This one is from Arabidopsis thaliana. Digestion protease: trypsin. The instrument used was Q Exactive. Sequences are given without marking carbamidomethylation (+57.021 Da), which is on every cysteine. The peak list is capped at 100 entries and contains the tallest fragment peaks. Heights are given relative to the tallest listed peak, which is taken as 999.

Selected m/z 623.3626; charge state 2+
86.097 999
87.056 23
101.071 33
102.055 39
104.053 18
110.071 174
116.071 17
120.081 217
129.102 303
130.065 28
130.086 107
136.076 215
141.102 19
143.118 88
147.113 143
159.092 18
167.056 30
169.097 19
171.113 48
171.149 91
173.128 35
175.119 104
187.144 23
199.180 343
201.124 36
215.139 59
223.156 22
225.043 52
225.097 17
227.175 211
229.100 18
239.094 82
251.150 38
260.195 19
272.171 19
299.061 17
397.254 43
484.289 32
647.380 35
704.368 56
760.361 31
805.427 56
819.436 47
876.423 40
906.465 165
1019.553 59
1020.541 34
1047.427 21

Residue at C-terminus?
K, lysine.

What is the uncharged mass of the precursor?
Computed: 1244.711 Da. Method: (m/z − 1.00728) × 2.

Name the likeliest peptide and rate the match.
ILLTTGYSHLK 99%

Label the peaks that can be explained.
Imm-L/I 86.097 | Imm-H 110.071 | y1-H2O 129.102 | y1-NH3 130.086 | Imm-Y 136.076 | y1 147.113 | internal-LT-CO 187.144 | a2 199.180 | internal-LT 215.139 | internal-HL-CO 223.156 | internal-SH 225.097 | b2 227.175 | internal-HL 251.150 | y2 260.195 | y3 397.254 | y4 484.289 | y6 704.368 | y7 805.427 | y8 906.465 | y9 1019.553

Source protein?
Protein GFS12 (GFS12, F4JY12), residues 882 to 892; the same sequence is also encoded elsewhere (other genes: 3).

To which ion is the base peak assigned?
The ion at m/z 86.097 is Imm-L/I, corresponding to the immonium ion of leucine or isoleucine.

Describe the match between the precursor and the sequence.
The calculated m/z is 623.3637, so the error is -1.8 ppm.

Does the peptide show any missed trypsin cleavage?
Missed cleavages: none.